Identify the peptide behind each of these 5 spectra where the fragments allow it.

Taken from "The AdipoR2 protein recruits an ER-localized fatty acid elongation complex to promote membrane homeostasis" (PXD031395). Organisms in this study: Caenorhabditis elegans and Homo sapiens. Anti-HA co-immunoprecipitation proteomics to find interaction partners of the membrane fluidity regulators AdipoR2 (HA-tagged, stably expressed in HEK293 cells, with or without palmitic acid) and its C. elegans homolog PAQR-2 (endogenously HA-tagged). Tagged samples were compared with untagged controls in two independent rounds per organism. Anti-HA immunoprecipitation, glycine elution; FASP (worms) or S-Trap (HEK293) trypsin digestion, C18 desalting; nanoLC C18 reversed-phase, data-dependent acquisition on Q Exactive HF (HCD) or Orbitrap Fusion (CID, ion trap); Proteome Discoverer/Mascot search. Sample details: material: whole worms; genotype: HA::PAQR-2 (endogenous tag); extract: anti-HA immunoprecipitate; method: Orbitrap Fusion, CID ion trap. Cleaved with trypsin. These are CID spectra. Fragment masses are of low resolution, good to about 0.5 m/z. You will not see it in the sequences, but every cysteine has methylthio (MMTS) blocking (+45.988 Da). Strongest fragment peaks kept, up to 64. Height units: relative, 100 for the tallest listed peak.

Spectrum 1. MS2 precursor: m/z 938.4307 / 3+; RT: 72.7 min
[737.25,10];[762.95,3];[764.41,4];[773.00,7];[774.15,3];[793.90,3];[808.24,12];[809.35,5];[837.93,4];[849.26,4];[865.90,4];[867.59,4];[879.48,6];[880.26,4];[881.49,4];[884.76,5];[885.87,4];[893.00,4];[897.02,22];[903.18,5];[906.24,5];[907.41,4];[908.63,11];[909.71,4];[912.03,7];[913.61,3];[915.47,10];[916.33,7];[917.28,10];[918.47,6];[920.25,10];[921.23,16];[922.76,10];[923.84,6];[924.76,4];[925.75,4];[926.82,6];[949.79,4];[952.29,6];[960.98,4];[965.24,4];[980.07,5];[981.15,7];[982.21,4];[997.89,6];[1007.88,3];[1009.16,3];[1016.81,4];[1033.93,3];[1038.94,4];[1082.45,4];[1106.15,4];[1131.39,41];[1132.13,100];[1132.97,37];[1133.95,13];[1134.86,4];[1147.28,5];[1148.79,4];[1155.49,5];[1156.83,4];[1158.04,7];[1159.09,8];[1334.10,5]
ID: EKLCYVALDFEQEM(ox)ATAASSSSLEK picked at isotope +1
Reliability: 0.60
Other candidates: another sequence or form (prob. 0.40)
Ion assignments:
| m/z | ion |
|---|---|
| 808.24 | y8 |
| 917.28 | b15^2 |
| 737.25 | y7 |
| 879.48 | y9 |
| 809.35 | y8+i |

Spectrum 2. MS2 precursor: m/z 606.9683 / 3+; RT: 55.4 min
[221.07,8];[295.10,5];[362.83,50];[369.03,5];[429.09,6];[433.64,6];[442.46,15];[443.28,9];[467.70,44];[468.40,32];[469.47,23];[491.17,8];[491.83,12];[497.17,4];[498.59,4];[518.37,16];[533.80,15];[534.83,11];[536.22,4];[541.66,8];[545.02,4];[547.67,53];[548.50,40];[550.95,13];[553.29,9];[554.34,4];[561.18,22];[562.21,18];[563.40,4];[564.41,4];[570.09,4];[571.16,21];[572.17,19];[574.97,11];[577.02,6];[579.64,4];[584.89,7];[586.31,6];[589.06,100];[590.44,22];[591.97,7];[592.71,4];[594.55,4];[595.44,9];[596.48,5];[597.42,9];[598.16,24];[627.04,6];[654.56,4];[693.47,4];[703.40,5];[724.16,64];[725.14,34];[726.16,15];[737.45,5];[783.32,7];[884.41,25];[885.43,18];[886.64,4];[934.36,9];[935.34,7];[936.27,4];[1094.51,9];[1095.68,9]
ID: IGRIEDVTPIPSDCTR picked at isotope +1
Reliability: 0.80
Other candidates: another sequence or form (prob. 0.20)
Ion assignments:
| m/z | ion |
|---|---|
| 724.16 | y6 |
| 547.67 | b10^2 |
| 362.83 | y6^2 |
| 467.70 | y8^2 |
| 725.14 | y6+i |
| 884.41 | b8 |
| 518.37 | y9^2 |
| 934.36 | y8 |
| 1094.51 | b10 |
| 491.17 | b9^2 |
| 783.32 | b7 |
| 627.04 | y5 |

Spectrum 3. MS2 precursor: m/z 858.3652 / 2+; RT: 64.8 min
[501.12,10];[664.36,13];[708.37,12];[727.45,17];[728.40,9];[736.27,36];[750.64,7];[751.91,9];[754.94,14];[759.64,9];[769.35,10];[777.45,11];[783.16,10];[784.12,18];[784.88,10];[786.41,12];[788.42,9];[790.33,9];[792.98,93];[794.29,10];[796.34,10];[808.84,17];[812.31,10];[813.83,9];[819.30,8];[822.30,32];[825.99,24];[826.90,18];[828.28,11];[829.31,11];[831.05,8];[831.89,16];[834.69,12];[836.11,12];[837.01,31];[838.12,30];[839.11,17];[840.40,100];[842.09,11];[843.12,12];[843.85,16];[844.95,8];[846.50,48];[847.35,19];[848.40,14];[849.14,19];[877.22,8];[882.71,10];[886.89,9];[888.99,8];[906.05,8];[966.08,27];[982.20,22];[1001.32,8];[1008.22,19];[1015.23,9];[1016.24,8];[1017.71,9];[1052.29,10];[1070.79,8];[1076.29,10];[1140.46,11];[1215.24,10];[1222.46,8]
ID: AETECQNTEYQQLL
Reliability: 0.40
Other candidates: another sequence or form (prob. 0.60)
Ion assignments:
| m/z | ion |
|---|---|
| 822.30 | b7 |
| 664.36 | y5 |
| 708.37 | b6 |
| 1052.29 | b9 |
| 501.12 | y4 |
| 1215.24 | b10 |

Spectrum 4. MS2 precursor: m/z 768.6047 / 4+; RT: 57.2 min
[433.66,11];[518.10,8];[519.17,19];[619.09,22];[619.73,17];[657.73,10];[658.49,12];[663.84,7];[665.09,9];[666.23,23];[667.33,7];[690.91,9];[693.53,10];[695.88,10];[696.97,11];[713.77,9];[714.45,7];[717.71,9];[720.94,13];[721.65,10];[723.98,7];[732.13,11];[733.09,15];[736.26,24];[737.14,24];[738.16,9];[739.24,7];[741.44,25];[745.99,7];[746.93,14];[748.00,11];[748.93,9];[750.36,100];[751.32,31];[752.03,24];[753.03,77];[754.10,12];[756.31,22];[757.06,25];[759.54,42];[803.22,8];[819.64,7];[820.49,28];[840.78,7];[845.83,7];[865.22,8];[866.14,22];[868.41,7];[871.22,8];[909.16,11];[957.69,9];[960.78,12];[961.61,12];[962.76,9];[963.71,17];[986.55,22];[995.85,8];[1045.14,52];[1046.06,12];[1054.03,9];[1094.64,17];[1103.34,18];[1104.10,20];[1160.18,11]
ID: TLYDAELSQMQSHISDTSVVLSM(ox)DNN(deam)R
Reliability: 0.45
Other candidates: TLYDAELSQMQSHISDTSVVLSM(ox)DN(deam)NR (prob. 0.35); another sequence or form (prob. 0.20)
Ion assignments (first sequence):
| m/z | ion |
|---|---|
| 753.03 | y6 or b13^2 |
| 1045.14 | b19-18^2 |
| 666.23 | y5 |
| 866.14 | y7 |
| 519.17 | y4 |
| 1103.34 | b20^2 |
| 960.78 | b17^2 or y17^2 |
| 433.66 | y7^2 |
| 1160.18 | b21^2 |
| 1054.03 | b19^2 |
| 865.22 | a8 |
| 667.33 | y5+i |

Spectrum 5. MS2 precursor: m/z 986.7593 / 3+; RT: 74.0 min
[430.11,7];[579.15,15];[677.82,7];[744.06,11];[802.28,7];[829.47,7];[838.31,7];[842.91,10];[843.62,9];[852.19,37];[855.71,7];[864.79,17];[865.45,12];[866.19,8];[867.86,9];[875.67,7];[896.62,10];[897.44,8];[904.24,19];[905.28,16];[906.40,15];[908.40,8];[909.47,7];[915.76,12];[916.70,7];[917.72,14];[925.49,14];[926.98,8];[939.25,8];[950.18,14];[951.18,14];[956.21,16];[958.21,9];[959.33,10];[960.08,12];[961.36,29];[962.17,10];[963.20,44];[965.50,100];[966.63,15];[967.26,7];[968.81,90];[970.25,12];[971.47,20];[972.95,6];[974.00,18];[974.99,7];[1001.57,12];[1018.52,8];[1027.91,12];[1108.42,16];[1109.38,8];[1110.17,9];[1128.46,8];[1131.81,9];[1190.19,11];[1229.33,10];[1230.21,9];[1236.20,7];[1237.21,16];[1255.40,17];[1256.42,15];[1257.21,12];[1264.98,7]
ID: ADADLGDFHGETPYNVM(ox)FGPDICGPTR picked at isotope +1
Reliability: 0.90
Ion assignments:
| m/z | ion |
|---|---|
| 963.20 | y26^3 |
| 852.19 | b16^2 |
| 961.36 | y9 |
| 904.24 | y8 |
| 1255.40 | y11 or b23-18^2 |
| 864.79 | y15^2 |
| 1108.42 | y10 |
| 579.15 | y5 |
| 925.49 | b17^2 |
| 1027.91 | b19^2 |
| 1190.19 | b22^2 |
| 842.91 | b16-18^2 |
| 962.17 | y9+i |
| 1229.33 | b12 |
| 1230.21 | b12+i |
| 1109.38 | y10+i |
| 1018.52 | b19-18^2 |
| 1128.46 | b11 |
| 677.82 | y12^2 |
| 1264.98 | b23^2 |
| 430.11 | y4 |
| 802.28 | b15^2 |